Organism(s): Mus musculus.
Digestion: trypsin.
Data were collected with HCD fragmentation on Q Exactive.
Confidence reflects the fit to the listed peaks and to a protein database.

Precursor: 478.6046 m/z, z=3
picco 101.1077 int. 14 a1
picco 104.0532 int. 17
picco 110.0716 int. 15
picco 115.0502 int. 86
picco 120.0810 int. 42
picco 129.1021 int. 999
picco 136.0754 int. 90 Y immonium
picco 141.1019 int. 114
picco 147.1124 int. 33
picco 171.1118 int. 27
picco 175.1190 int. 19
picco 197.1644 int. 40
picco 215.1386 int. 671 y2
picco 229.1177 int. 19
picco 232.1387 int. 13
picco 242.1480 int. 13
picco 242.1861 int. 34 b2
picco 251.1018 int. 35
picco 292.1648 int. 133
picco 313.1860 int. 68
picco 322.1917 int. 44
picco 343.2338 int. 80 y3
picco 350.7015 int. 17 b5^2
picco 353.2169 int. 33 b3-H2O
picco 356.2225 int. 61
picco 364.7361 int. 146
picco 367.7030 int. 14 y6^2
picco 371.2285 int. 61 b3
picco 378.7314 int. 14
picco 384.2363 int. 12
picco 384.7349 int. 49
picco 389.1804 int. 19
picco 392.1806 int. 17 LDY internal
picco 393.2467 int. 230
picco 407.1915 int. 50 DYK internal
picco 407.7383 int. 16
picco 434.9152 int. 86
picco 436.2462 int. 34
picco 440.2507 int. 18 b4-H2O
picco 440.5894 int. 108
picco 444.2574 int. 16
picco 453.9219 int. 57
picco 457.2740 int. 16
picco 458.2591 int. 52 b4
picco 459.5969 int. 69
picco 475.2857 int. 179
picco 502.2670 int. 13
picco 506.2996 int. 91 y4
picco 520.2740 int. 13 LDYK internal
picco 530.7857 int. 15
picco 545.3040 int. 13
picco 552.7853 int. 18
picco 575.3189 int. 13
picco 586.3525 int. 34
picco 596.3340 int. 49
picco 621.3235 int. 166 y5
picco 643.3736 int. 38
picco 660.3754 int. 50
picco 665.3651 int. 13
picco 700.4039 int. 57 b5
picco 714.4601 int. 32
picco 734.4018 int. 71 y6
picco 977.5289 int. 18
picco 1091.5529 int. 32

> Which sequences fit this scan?
KLESK(gg)LDYKPV
Confidence: very high, 99%

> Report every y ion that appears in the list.
y2, y3, y4, y5 and y6.

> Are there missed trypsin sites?
The count is 1, after K1.

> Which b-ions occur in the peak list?
b2, b3, b4 and b5.